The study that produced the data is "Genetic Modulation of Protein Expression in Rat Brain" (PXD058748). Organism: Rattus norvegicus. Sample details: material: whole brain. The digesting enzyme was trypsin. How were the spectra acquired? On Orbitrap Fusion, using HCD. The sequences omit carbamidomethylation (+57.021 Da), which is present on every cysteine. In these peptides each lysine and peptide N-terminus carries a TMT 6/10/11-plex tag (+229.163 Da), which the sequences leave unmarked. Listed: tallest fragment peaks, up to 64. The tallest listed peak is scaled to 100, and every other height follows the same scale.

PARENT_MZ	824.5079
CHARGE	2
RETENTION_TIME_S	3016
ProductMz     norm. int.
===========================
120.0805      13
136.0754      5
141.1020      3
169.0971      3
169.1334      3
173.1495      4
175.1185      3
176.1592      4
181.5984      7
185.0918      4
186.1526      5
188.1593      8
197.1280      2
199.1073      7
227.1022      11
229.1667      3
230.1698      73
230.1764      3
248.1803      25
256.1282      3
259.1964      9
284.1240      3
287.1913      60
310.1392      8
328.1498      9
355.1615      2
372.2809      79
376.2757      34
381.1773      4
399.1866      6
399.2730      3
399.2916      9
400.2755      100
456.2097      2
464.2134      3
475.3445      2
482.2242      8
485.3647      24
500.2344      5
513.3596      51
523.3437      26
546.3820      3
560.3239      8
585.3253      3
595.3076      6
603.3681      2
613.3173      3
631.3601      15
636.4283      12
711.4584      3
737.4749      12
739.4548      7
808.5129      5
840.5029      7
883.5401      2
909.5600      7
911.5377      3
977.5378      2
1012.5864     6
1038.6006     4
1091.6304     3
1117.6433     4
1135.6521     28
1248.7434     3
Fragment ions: y1 +K 376.2757 | y2 +F 523.3437 | y3 +L 636.4283 | y4 +T 737.4749 | y5 +A 808.5129 | y6 +T 909.5600 | y7 +E 1038.6006 | y8 +P 1135.6521 | y9 +I 1248.7434 | b1 +G 287.1913 | b2 +I 400.2755 | b3 +I 513.3596 | b5 +PE 739.4548 | b6 +T 840.5029 | b7 +A 911.5377 | b8 +T 1012.5864 | y8-H2O 1117.6433 | a1 259.1964 | a2 372.2809 | a3 485.3647 | a5 711.4584 | a7 883.5401 | int(PE-CO) 199.1073 | int(PE) 227.1022 | int(PET-H2O) 310.1392 | int(PET) 328.1498 | int(PETA) 399.1866 | int(PETAT) 500.2344 | int(PETATL) 613.3173 | Imm-F 120.0805 | whole tag 230.1698
Candidate: GIIPETATLFK, probability 99%
Mods: only the fixed ones | Formula: C72[13C]8H132N14[15N]2O20 | Calculated monoisotopic mass: 1647.0013 Da | Intensity explained: 79% | Backbone bonds with an ion: 10 of 10 | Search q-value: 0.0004 | Source protein: Phosphatidylinositol 3-kinase catalytic subunit type 3 (Pik3c3, O88763) | Location: 603-613 | Protein's organism: Rattus norvegicus | Neutral mass: 1647.001 Da